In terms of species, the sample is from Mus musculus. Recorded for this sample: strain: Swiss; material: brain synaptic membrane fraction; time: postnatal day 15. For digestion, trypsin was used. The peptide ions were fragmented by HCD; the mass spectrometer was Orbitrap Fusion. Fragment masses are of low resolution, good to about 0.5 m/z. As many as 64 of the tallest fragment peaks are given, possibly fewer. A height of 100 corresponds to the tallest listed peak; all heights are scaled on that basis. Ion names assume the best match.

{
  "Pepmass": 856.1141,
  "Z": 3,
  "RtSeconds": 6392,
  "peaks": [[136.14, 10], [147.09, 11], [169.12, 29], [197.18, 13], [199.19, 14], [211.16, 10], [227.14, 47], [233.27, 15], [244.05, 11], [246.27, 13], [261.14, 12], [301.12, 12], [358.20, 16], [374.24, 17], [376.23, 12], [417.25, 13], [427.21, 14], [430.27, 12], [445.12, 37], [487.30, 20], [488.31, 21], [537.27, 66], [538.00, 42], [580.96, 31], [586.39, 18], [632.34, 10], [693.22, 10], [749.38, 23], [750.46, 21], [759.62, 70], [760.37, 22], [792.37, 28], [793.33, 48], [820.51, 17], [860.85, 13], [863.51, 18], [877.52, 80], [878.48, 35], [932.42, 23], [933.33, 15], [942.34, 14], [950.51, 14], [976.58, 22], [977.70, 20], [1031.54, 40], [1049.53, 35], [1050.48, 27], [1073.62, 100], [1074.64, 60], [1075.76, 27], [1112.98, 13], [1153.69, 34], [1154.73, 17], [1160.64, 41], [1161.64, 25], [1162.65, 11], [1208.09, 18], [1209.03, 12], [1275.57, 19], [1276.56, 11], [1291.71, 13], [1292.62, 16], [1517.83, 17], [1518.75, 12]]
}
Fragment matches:
ion	m/z
y1 +K	147.09
y2 +V	246.27
y3 +Q	374.24
y4 +L	487.30
y5 +V	586.39
y6 +Y	749.38
y7 +A	820.51
y8 +G	877.52
y9 +V	976.58
y10 +P	1073.62
y10²⁺	537.27
y11 +S	1160.64
y11²⁺	580.96
y12 +M	1291.71
y14 +PE	1517.83
y14²⁺	759.62
y22²⁺	1153.69
b2 +FL	261.14
b3 +D	376.23
b6 +GPY	693.22
b7 +V	792.37
b8 +A	863.51
b9 +S	950.51
b10 +V	1049.53
b12 +PE	1275.57
b3-H2O	358.20
b9-H2O	932.42
b10-H2O or b20-H2O²⁺	1031.54
immonium Y	136.14
y8+i	878.48
b9-H2O+i	933.33
b10+i	1050.48
y10+i	1074.64
y11+i	1161.64
b12+i	1276.56
y14+i	1518.75
Proposed sequence: FLDGPYVASVPEMSPVGAYVLQVK (high, 99%)
Elemental formula: C120H184N26O34S
Monoisotopic mass: 2565.3189 Da
Precursor error: +0.6 ppm
Bonds covered: 19 of 23
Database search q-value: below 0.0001
Residues whose order the peaks leave open: F1-L2, G4-Y6, P11-E12